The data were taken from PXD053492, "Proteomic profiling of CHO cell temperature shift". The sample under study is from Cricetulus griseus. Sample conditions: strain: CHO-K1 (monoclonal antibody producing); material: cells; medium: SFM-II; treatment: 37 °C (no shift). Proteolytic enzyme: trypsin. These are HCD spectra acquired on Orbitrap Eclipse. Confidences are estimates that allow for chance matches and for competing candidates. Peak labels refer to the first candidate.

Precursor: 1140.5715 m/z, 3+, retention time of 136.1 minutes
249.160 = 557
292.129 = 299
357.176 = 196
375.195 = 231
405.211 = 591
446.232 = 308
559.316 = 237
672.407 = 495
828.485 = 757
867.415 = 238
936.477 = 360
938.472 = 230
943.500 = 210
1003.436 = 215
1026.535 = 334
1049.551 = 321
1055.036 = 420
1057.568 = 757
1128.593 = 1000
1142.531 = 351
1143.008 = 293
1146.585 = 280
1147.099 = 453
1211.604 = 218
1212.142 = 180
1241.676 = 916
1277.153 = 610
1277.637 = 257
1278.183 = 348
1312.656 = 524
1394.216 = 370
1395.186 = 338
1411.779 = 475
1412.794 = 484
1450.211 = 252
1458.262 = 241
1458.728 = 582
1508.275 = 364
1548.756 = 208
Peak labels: no assignments
Interpretation: no peptide assigned
Measured neutral mass: 3418.693 Da